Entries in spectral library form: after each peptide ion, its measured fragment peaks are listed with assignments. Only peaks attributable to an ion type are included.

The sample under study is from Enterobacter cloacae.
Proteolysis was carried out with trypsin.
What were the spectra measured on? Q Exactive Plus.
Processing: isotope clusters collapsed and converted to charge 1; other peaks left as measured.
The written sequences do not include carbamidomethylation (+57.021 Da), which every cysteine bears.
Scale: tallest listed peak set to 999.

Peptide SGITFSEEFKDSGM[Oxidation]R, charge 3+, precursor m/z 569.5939
120.0814 324 immonium F
143.1183 106 internal GI-28
145.0612 118 b2
171.1128 67 internal GI
175.1195 232 y1
187.1446 184 internal IT-28
189.0873 65 internal SE-28
215.1398 189 internal IT
217.0809 100 internal SE
221.1291 463 internal TF-28
244.1300 61 internal KD
249.1240 180 internal TF
258.1451 154 b3
341.1839 60 b4-18
346.1248 124 internal SEE
359.1965 97 b4
402.2103 215 y4-64
466.2080 234 y4
581.2368 231 y5
645.3372 185 y6-64
709.3314 241 y6
792.4022 191 y7-64
856.3943 136 y7
921.4512 188 y8-64
967.4330 120 y8-18
985.4347 111 y8
1050.4929 120 y9-64
1114.4907 105 y9
1137.5177 243 y10-64
1201.5195 758 y10
1284.5850 314 y11-64
1348.5878 580 y11
1385.6355 844 b13
1431.6234 92 y12-18
1449.6323 999 y12
Certainty: 99%